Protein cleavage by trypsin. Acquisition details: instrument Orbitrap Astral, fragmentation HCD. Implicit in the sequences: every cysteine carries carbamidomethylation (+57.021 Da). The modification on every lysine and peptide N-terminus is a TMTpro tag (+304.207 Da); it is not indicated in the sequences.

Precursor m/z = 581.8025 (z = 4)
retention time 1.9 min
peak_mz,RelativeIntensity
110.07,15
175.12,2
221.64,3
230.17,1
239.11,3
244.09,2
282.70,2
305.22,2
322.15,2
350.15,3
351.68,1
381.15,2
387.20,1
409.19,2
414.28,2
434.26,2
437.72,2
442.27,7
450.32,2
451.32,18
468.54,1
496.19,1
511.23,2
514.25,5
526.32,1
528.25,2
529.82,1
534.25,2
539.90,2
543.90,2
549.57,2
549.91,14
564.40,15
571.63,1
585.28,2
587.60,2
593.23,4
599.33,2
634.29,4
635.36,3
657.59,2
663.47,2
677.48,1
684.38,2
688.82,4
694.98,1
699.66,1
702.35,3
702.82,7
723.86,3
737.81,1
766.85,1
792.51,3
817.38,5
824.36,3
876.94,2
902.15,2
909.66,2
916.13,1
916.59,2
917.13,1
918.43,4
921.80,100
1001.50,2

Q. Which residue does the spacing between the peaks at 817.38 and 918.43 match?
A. Here the gap is 101.05, a match for threonine (T) with its residue mass of 101.05.

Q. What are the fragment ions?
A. 110.07: H immonium, 221.64: b1++, 282.70: y2++, 350.15: int(HPD), 351.68: b3++, 381.15: int(DHQ), 409.19: b4++, 414.28: a1, 442.27: b1, 451.32: y1, 528.25: b6++, 549.91: b11+++, 564.40: y2, 587.60: b12+++, 593.23: int(PDHQD), 634.29: b8++, 635.36: y8++, 677.48: y3, 702.35: b3, 702.82: b9++, 766.85: b10++, 792.51: y4, 817.38: b4, 824.36: b11++, 918.43: b5

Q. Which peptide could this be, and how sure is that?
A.
#1 HMEDTHPDHQDILK - firm